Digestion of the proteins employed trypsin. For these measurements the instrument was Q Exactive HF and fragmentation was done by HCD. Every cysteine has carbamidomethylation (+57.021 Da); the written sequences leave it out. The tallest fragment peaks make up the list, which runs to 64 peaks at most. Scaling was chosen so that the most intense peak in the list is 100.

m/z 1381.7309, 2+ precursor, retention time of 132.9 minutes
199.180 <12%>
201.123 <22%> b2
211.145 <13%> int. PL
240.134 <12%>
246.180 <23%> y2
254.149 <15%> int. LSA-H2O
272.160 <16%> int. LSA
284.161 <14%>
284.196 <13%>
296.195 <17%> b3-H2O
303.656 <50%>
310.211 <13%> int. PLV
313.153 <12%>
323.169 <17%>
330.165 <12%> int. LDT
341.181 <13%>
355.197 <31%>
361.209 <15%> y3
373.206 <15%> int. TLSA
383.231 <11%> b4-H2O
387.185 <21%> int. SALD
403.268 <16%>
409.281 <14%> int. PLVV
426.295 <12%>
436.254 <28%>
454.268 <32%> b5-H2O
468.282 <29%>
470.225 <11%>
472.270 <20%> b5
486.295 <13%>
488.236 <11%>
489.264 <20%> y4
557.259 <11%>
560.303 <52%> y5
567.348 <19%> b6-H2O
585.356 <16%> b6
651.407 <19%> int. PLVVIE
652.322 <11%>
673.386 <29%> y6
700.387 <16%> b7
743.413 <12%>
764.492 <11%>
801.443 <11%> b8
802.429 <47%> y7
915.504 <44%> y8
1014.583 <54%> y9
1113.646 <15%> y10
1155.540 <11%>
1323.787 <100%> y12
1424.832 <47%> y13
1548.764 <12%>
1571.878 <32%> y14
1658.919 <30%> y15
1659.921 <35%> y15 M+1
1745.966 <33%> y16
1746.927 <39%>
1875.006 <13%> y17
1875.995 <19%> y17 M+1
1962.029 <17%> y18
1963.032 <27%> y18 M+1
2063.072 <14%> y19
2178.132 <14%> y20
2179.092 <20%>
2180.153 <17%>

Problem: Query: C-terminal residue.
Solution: K (lysine).

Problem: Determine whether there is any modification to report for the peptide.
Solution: No modifications to list.

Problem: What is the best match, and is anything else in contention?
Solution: VTLSALDTSESSFTPLVVIELAQDVK, probability 99%

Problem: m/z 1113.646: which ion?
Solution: You are looking at y10 at m/z 1113.646, which corresponds to the last 10 residues (VVIELAQDVK), charge 1+.

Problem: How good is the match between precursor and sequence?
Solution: Against the calculated m/z of 1381.7391, the error is -6.0 ppm.

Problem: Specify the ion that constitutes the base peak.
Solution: At m/z 1323.787: y12, corresponding to the last 12 residues (PLVVIELAQDVK), charge 1+.